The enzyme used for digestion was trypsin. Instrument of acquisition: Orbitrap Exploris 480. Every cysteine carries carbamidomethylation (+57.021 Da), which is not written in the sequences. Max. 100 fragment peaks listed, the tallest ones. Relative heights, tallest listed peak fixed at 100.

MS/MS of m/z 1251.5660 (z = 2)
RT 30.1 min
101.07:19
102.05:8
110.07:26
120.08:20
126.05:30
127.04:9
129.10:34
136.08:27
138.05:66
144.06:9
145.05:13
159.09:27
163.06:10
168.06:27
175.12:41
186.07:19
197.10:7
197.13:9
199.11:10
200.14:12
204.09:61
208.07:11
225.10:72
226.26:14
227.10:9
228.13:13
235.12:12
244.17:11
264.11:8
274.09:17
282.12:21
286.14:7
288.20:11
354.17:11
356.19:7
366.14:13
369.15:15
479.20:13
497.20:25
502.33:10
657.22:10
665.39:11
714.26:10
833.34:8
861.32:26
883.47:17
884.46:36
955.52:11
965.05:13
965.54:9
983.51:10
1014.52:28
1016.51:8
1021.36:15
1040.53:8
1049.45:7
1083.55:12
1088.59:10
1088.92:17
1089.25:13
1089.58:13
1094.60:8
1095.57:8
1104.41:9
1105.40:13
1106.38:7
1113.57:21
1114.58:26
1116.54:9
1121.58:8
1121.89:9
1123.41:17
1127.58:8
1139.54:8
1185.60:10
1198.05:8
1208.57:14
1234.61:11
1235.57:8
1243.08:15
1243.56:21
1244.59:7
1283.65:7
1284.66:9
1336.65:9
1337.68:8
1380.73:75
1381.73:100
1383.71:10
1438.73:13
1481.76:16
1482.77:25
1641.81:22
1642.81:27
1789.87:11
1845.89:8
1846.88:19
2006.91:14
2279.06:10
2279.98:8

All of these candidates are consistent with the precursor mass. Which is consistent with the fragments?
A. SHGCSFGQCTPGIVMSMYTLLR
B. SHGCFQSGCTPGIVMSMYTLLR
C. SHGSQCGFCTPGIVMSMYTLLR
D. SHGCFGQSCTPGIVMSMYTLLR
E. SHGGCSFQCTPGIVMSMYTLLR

C, which is SHGSQCGFCTPGIVMSMYTLLR. The number of matched b and y ions is 15 for A, 15 for B, 19 for C, 15 for D and 15 for E.

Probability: 0.90
Peak annotations: 175.12 -> y1 | 288.20 -> y2 | 502.33 -> y4 | 665.39 -> y5 | 883.47 -> y7 | 1014.52 -> y8 | 1113.57 -> y9 | 1380.73 -> y12 | 1481.76 -> y13 | 1641.81 -> y14 | 1845.89 -> y16 | 1139.54 -> y20^2 | 225.10 -> b2 | 282.12 -> b3 | 369.15 -> b4 | 497.20 -> b5 | 714.26 -> b7 | 861.32 -> b8 | 1021.36 -> b9 | 1095.57 -> y9-18 | 264.11 -> b3-18 | 479.20 -> b5-18 | 1104.41 -> b10-18 | 1105.40 -> b10-17 | 197.10 -> a2 | 833.34 -> a8 | 1243.08 -> p-17^2 | 101.07 -> imm. Q | 110.07 -> imm. H | 120.08 -> imm. F | 136.08 -> imm. Y | 1381.73 -> y12 M+1 | 1482.77 -> y13 M+1 | 1642.81 -> y14 M+1